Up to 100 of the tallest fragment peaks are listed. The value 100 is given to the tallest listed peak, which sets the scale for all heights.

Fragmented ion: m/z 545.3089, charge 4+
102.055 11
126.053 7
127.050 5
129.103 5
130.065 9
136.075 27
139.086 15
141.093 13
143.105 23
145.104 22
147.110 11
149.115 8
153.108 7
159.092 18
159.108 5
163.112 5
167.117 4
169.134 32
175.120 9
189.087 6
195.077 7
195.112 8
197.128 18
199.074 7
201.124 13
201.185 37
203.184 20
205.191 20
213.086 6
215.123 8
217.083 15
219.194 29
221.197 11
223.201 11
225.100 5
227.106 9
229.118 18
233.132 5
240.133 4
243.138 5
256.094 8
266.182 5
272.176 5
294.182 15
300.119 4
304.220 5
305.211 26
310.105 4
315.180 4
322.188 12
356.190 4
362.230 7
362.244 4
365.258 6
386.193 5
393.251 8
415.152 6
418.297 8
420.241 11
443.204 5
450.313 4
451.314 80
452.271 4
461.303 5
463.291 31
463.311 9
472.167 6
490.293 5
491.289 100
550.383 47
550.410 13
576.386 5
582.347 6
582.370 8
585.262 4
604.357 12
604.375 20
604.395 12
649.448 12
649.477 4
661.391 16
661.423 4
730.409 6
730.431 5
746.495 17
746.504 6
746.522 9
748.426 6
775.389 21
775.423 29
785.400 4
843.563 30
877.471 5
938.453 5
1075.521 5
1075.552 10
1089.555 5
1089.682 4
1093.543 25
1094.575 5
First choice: [iTRAQ8plex]-WIGSETDLEPPVVK[iTRAQ8plex]
Confidence: almost certain, 99%
Theoretical neutral mass: 2177.2193 Da; Precursor error: -5.9 ppm; Share of listed intensity explained: 37%; Bond coverage: 11 of 13; Neutral mass: 2177.206 Da; Order taken from the database: T6-D7, L8-E9
Assigned peaks: y1 451.314, y2 550.383, y3 649.448, y4 746.504, y5 843.563, b1 491.289, b2 604.375, b3 661.391, b4 748.426, b5 877.471, b7 1093.543, b4-H2O 730.409, b7-H2O 1075.521, a1 463.291, a2 576.386, internal-PPV 294.182, Imm-E 102.055, Imm-W 159.092, whole tag 305.211

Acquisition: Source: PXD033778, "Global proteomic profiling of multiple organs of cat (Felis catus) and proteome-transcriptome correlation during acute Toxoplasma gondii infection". The sample comes from Felis catus. Experimental condition: time: 7 days post-infection. The digesting enzyme was trypsin. The peptides were measured on TripleTOF 5600.